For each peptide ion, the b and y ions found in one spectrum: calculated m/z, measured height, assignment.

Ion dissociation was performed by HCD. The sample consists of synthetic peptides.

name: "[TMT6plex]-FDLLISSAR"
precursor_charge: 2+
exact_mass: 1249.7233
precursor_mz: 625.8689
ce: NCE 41
Mz: [175.1190, 246.1561, 333.1881, 377.2386, 420.2201, 492.2656, 533.3042, 605.3496, 646.3882, 718.4337, 759.4723, 831.5178, 874.4993, 918.5498, 1005.5818]
i: [74.0, 10.0, 8.0, 15.0, 17.0, 100.0, 19.0, 91.0, 15.0, 99.0, 70.0, 20.0, 21.0, 8.0, 3.0]
annotation: ["y1", "y2", "y3", "b1", "y4", "b2", "y5", "b3", "y6", "b4", "y7", "b5", "y8", "b6", "b7"]

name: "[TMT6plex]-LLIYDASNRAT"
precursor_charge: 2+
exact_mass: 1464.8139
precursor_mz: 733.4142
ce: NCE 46
Mz: [120.0655, 191.1026, 343.2543, 347.2037, 456.3383, 461.2467, 548.2787, 569.4224, 619.3158, 732.4857, 734.3428, 847.5127, 897.4061, 918.5498, 1005.5818, 1010.4902, 1119.6248, 1123.5742]
i: [3.0, 2.0, 100.0, 6.0, 98.0, 5.0, 5.0, 59.0, 58.0, 11.0, 5.0, 50.0, 5.0, 7.0, 3.0, 4.0, 2.0, 5.0]
annotation: ["y1", "y2", "b1", "y3", "b2", "y4", "y5", "b3", "y6", "b4", "y7", "b5", "y8", "b6", "b7", "y9", "b8", "y10"]

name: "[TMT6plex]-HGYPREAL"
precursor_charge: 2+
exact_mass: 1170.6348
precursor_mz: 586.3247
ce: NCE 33
Mz: [132.1019, 203.1390, 367.2291, 420.7375, 424.2506, 485.2588, 520.7774, 585.3355, 587.3139, 748.3988, 805.4203]
i: [8.0, 11.0, 49.0, 58.0, 23.0, 37.0, 30.0, 36.0, 100.0, 8.0, 97.0]
annotation: ["y1", "y2", "b1", "b5 2+", "b2", "b6 2+", "b7 2+", "y5", "b3", "y6", "y7"]

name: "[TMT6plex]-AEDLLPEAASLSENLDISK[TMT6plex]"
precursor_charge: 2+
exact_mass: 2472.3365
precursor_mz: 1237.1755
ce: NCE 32
Mz: [301.2073, 376.2757, 430.2499, 463.3078, 545.2769, 576.3918, 658.3609, 691.4188, 771.4450, 804.5028, 851.9567, 868.4977, 918.5458, 997.5403, 1047.5884, 1068.5775, 1134.6204, 1139.6146, 1226.6466, 1247.7045, 1334.7365, 1405.7736, 1476.8107, 1702.9060]
i: [5.6, 11.1, 9.3, 20.4, 48.1, 29.6, 51.9, 9.3, 100.0, 5.6, 3.7, 1.9, 7.4, 9.3, 3.7, 9.3, 11.1, 7.4, 1.9, 3.7, 7.4, 3.7, 3.7, 16.7]
annotation: ["b1", "y1", "b2", "y2", "b3", "y3", "b4", "y4", "b5", "y5", "y14 2+", "b6", "y6", "b7", "y7", "b8", "y8", "b9", "b10", "y9", "y10", "y11", "y12", "y14"]

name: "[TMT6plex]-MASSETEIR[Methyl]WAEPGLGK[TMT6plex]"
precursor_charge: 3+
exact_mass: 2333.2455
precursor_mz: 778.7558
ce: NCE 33
Mz: [350.7314, 361.2107, 376.2757, 432.2478, 433.2972, 519.2798, 546.3813, 603.4027, 606.3119, 624.8264, 685.4113, 700.4555, 717.8661, 735.3544, 753.3846, 800.4564, 817.9059, 829.4981, 836.4022, 900.5352, 908.4938, 951.4850, 952.0098, 965.4447, 987.5283, 1078.5288, 1086.6145]
i: [18.0, 26.0, 15.0, 13.0, 17.0, 6.0, 5.0, 6.0, 4.0, 14.0, 93.0, 100.0, 3.0, 16.0, 6.0, 16.0, 35.0, 12.0, 5.0, 14.0, 4.0, 7.0, 10.0, 38.0, 15.0, 10.0, 9.0]
annotation: ["y5 2+", "b1", "y1", "b2", "y2", "b3", "y3", "y4", "b4", "b9 2+", "y10 2+", "y5", "b10 2+", "b5", "b11 2+", "y12 2+", "b12 2+", "y6", "b6", "y7", "y14 2+", "b15 2+", "y15 2+", "b7", "y16 2+", "b8", "y8"]

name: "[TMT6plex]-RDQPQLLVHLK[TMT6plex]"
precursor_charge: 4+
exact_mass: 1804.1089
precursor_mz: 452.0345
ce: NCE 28
Mz: [245.1835, 251.1528, 313.7130, 315.1821, 363.2472, 376.2757, 392.9271, 419.7892, 427.7377, 439.5927, 476.3313, 477.2874, 484.2798, 489.3598, 501.2982, 540.8218, 588.8870, 590.3560, 626.4187, 658.8854, 725.4871, 1080.6364]
i: [2.0, 10.0, 34.0, 2.0, 4.0, 46.0, 2.0, 2.0, 11.0, 38.0, 3.0, 5.0, 32.0, 68.0, 3.0, 67.0, 3.0, 100.0, 12.0, 11.0, 1.0, 2.0]
annotation: ["y2 2+", "b2 2+", "y3 2+", "b3 2+", "y4 2+", "y1", "y8 3+", "y5 2+", "b5 2+", "b9 3+", "y6 2+", "b10 3+", "b6 2+", "y2", "b2", "b7 2+", "y8 2+", "b8 2+", "y3", "b9 2+", "y4", "b7"]

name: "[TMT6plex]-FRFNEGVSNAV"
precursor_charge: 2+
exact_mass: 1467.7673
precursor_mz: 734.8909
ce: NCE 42
Mz: [118.0863, 189.1234, 377.2386, 462.2505, 490.7612, 533.3397, 540.2954, 583.8114, 640.8329, 676.3514, 680.4081, 794.4510, 923.4937, 980.5151, 1079.5835, 1280.6584]
i: [25.0, 34.0, 17.0, 35.0, 100.0, 13.0, 46.0, 51.0, 78.0, 11.0, 7.0, 9.0, 19.0, 42.0, 9.0, 9.0]
annotation: ["y1", "y2", "b1", "b5 2+", "b6 2+", "b2", "b7 2+", "b8 2+", "b9 2+", "b10 2+", "b3", "b4", "b5", "b6", "b7", "b9"]

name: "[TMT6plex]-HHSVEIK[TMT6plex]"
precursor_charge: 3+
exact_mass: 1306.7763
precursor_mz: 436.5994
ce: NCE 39
Mz: [252.6477, 296.1637, 345.6979, 367.2291, 376.2757, 410.2192, 466.7612, 489.3598, 504.2880, 591.3201, 618.4024, 690.3885, 717.4708, 804.5028, 819.4311]
i: [41.0, 81.0, 8.0, 100.0, 82.0, 9.0, 2.0, 52.0, 17.0, 9.0, 49.0, 2.0, 16.0, 9.0, 3.0]
annotation: ["b2 2+", "b3 2+", "b4 2+", "b1", "y1", "b5 2+", "b6 2+", "y2", "b2", "b3", "y3", "b4", "y4", "y5", "b5"]

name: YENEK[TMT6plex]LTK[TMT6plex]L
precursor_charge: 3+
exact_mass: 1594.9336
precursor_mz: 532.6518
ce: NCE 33
Mz: [132.1019, 293.1132, 407.1561, 447.2319, 489.3598, 503.7740, 530.8784, 554.2978, 590.4075, 595.3997, 652.4211, 703.4915, 716.9424, 893.4566]
i: [7.0, 23.0, 4.0, 9.0, 45.0, 25.0, 25.0, 5.0, 100.0, 12.0, 71.0, 57.0, 27.0, 9.0]
annotation: ["y1", "b2", "b3", "b5 2+", "y2", "b6 2+", "y5 2+", "b7 2+", "y3", "y6 2+", "y7 2+", "y4", "y8 2+", "b5"]